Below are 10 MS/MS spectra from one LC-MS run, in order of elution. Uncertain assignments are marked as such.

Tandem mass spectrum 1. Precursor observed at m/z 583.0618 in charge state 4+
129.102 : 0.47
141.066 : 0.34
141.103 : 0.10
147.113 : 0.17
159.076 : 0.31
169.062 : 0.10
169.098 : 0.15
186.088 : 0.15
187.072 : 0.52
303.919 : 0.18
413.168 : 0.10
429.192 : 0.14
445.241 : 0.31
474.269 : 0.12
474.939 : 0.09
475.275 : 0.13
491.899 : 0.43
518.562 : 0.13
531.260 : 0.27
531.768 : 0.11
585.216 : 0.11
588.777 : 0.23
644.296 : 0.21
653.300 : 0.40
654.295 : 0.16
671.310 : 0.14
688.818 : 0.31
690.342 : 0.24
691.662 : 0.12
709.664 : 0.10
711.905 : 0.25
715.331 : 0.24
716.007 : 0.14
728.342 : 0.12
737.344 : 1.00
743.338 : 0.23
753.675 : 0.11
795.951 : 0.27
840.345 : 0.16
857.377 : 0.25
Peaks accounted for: y1 at 147.113, y12++ at 711.905, y12+++ at 474.939, y14++ at 795.951, b2 at 186.088, y1-H2O at 129.102, b2-NH3 at 169.062, y12+++ iso1 at 475.275
Ranked matches:
  GQAGPEGAAPAPEEDKKPKPARK 0.60

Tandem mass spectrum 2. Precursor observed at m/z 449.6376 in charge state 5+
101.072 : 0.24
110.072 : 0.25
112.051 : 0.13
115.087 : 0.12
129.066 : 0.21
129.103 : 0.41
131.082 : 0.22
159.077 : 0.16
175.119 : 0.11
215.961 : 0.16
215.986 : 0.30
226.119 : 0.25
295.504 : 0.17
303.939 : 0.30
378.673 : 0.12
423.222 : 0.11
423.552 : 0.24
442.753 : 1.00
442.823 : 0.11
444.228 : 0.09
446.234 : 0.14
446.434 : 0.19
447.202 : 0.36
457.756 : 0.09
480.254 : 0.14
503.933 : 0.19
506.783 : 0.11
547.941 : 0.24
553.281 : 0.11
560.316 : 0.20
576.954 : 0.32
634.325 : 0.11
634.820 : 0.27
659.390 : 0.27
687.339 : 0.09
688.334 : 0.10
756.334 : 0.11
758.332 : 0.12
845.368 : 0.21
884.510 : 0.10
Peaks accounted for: y1 at 175.119, y7 at 756.334, y7++ at 378.673, y8++ at 447.202, y10++ at 553.281, y12+++ at 444.228, b9++ at 457.756, prec-NH3^5 at 446.234, imm. Q at 101.072, imm. H at 110.072, prec-NH3^5 iso1 at 446.434
Ranked matches:
  KVTSRPSSAPQIVHGNDHASR 0.90
Share of listed intensity explained: 22%
Bond coverage: 5 of 20
Protein match: Guanine nucleotide-binding protein-like 3-like protein (Gnl3l, Q6PGG6)
Position in protein: 28-48

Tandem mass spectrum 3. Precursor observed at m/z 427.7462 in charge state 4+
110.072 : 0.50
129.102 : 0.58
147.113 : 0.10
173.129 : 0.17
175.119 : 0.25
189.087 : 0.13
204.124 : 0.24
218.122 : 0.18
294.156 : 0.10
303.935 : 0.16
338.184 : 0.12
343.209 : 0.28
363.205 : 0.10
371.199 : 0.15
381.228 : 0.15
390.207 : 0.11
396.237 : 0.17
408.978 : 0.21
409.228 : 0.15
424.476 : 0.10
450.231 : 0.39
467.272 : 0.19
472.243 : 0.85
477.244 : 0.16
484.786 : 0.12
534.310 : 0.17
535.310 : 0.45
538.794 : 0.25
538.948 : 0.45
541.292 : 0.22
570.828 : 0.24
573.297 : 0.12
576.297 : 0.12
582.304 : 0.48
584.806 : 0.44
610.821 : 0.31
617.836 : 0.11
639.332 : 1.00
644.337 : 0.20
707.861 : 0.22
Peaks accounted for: y1 at 175.119, y3 at 343.209, y9++ at 484.786, y10++ at 535.310, y11++ at 570.828, b4 at 396.237, b5 at 467.272, b13-H2O++ at 617.836
Ranked matches:
  RPAAATATARPSTLPAR 0.90
Share of listed intensity explained: 17%
Bond coverage: 7 of 16
Protein match: Microtubule-associated protein 4 (Map4, P27546)
Position in protein: 726-742

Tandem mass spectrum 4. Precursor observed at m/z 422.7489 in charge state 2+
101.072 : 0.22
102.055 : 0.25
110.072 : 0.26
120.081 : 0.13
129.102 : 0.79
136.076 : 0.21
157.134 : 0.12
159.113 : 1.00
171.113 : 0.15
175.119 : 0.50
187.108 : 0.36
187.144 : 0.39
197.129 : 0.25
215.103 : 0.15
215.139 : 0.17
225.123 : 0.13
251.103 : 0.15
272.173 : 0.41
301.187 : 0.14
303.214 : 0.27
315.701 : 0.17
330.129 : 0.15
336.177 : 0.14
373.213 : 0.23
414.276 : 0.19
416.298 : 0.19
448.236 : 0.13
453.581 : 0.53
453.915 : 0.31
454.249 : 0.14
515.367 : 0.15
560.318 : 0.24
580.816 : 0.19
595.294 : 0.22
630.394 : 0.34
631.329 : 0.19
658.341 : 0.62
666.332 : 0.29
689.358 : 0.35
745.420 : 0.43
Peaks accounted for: y1 at 175.119, y2 at 303.214, y3 at 416.298, y6 at 745.420, y6++ at 373.213, imm. E at 102.055
Ranked matches:
  VEAEIKR 0.45
  EAEVLKR 0.10
  VAELEKR 0.05
The fragments do not clearly separate these candidates.

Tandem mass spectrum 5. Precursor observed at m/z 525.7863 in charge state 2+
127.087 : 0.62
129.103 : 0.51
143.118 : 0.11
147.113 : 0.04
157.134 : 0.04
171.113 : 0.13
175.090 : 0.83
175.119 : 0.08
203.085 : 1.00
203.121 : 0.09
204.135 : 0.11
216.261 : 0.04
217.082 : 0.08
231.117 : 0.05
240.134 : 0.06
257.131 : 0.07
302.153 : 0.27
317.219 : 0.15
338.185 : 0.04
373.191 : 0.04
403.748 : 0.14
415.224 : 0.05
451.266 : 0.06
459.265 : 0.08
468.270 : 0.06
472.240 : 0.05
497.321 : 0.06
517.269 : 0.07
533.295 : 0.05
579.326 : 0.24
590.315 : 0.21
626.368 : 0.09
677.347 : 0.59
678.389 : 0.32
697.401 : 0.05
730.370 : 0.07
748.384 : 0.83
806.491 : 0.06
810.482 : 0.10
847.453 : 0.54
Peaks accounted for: y1 at 175.119, y2 at 338.185, y3 at 451.266, y4 at 579.326, y5 at 678.389, y6 at 806.491, y6++ at 403.748, y7++ at 468.270, b4 at 472.240, y7-H2O++ at 459.265, a2 at 217.082, prec-NH3++ at 517.269
Ranked matches:
  DEKVQLYR 0.90
Share of listed intensity explained: 16%
Bond coverage: 7 of 7
Protein match: Cytochrome c oxidase subunit 4 isoform 1, mitochondrial (Cox4i1, P19783)
Position in protein: 76-83

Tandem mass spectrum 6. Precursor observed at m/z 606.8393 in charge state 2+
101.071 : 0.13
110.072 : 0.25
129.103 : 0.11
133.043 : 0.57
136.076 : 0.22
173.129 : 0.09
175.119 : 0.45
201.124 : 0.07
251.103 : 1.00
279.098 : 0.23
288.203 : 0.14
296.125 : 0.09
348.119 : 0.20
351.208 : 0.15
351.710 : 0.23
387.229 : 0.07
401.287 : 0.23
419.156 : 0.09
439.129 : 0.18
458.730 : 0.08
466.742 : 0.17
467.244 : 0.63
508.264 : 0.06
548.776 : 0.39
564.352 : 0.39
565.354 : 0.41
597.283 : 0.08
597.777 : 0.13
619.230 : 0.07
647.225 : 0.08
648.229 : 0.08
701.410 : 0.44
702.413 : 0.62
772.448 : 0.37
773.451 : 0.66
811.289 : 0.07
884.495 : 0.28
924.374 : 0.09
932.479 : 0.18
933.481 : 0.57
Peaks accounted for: y1 at 175.119, y9 at 884.495, b2 at 201.124, a2 at 173.129, imm. Q at 101.071
Ranked matches:
  SLQPAVQIGSGR 0.60

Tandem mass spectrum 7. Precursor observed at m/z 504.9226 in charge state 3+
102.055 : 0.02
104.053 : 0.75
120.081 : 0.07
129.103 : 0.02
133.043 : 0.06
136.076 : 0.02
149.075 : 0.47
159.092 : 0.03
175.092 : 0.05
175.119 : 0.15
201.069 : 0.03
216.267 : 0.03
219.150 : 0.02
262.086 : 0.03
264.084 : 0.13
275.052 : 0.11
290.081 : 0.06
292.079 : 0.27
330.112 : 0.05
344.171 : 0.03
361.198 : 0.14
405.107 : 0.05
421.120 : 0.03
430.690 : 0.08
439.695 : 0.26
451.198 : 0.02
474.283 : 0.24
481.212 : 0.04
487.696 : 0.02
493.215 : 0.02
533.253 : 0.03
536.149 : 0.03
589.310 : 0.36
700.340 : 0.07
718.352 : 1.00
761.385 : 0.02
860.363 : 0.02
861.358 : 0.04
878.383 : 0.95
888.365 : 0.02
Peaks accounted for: y1 at 175.119, imm. E at 102.055, imm. C(cam) at 133.043
Ranked matches:
  TSQLQEALLHC[Carbamidomethyl]GR 0.55
Likely co-fragmented peptide: MC[Carbamidomethyl]EDLWR (2+), giving b2 at 292.079, y2 at 361.198, b3 at 421.120, y3 at 474.283, b4 at 536.149, y4 at 589.310, y5 at 718.352, y6 at 878.383

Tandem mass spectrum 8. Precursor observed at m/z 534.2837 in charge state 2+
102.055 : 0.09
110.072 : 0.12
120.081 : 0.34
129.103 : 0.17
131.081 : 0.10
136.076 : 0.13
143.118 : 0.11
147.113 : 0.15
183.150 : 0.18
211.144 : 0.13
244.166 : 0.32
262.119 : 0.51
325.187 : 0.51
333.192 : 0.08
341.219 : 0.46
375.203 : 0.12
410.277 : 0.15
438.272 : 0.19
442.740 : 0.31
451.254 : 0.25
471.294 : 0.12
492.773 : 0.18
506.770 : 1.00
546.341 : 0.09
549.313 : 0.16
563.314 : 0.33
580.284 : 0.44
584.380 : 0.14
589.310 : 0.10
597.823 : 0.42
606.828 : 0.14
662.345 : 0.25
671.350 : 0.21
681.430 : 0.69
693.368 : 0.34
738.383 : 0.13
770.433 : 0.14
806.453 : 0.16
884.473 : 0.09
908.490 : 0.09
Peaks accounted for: y5 at 580.284, y6 at 693.368, y7 at 806.453, b2 at 262.119, b3 at 375.203, imm. F at 120.081
Ranked matches:
  FNIIGFSNR 0.90
Share of listed intensity explained: 20%
Bond coverage: 3 of 8
Protein match: Inter-alpha-trypsin inhibitor heavy chain H5 (Itih5, Q8BJD1)
Position in protein: 331-339
Likely co-fragmented peptide: RLYLSHNQLSEIPLNLPK (4+), giving y1 at 147.113, y2 at 244.166, y4 at 471.294, b4 at 546.341, y5 at 584.380, y6 at 681.430, b6 at 770.433, b7 at 884.473

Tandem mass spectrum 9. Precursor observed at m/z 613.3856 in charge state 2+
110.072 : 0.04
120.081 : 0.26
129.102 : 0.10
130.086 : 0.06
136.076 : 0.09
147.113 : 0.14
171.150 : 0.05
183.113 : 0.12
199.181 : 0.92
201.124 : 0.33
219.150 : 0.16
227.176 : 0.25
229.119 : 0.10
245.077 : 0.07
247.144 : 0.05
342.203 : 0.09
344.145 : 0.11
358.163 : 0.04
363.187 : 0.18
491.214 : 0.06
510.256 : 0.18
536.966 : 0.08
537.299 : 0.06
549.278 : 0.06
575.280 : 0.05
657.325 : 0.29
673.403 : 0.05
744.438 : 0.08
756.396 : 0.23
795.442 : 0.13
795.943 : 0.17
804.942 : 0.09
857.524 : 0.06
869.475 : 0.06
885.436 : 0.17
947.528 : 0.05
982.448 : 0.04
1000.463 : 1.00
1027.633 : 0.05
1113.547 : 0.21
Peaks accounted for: y7 at 673.403, y8 at 744.438, y9 at 857.524, y11 at 1027.633, a2 at 171.150
Ranked matches:
  VVGLLAGTLGVAR 0.90
Share of listed intensity explained: 5%
Bond coverage: 4 of 12
Protein match: 2-(3-amino-3-carboxypropyl)histidine synthase subunit 2 (Dph2, Q9CR25)
Position in protein: 283-295

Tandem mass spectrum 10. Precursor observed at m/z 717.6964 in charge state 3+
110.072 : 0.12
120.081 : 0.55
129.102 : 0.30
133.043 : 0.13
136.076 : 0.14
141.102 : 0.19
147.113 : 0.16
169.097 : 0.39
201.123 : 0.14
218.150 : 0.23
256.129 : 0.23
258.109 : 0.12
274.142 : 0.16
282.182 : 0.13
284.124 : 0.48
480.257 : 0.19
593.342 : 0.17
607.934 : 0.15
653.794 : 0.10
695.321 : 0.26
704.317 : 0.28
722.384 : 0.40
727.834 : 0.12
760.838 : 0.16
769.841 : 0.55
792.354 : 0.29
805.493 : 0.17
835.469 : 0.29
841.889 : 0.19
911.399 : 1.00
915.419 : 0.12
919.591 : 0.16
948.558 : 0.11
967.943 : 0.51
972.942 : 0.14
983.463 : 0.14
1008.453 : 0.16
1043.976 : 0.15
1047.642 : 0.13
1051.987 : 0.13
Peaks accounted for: y4 at 480.257, y5 at 593.342, y6 at 722.384, y7 at 835.469, y8 at 948.558, imm. F at 120.081, imm. C(cam) at 133.043
Ranked matches:
  EAIKGAGTDEAC[Carbamidomethyl]LIEIFASR 0.90
Share of listed intensity explained: 19%
Bond coverage: 5 of 19
Protein match: Annexin A11 (Anxa11, P97384)
Position in protein: 281-300

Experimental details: The sample comes from Mus musculus. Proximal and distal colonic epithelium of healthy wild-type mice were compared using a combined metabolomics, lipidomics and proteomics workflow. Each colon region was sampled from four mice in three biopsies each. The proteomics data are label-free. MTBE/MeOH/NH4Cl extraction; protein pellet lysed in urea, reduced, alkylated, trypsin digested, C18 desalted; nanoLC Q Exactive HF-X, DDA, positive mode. Sample details: genotype: wild type; health: healthy. Proteins were subjected to digestion with trypsin. The mass spectrometer used was Q Exactive HF-X, with HCD as the fragmentation method.